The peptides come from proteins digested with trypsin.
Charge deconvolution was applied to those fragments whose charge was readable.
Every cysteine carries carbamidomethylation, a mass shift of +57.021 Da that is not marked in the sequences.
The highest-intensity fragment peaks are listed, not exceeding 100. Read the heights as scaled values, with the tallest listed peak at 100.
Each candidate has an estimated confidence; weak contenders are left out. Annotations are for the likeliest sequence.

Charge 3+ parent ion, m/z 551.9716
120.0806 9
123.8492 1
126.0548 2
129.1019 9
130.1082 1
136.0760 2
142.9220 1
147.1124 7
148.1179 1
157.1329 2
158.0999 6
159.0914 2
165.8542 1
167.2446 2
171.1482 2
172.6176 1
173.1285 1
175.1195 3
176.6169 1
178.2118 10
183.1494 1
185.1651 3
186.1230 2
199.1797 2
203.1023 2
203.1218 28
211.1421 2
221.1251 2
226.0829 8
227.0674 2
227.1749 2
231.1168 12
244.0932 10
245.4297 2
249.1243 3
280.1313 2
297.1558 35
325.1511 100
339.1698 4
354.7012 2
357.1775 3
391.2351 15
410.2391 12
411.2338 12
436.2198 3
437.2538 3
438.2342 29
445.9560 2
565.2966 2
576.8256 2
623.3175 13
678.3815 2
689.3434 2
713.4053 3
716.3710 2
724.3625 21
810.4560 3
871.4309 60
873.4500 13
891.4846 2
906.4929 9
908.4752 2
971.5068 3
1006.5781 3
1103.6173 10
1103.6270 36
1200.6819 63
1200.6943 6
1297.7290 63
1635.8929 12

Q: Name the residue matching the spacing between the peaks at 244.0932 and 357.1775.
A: The two peaks differ by 113.0843; this matches leucine or isoleucine (L/I), residue mass 113.0841.

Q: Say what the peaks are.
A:
120.08: imm(F)
129.10: y1-H2O+
136.08: imm(Y)
147.11: y1+
226.08: b2-H2O+
227.07: b2-NH3+
244.09: b2+
339.17: b3-H2O+
357.18: b3+
391.24: y3+
436.22: b4-H2O+
1006.58: y9+
1103.63: y10+
1200.68: y11+
1297.73: y12+

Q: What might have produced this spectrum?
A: QDLPPPGGYKPIPFK (prob. 99%)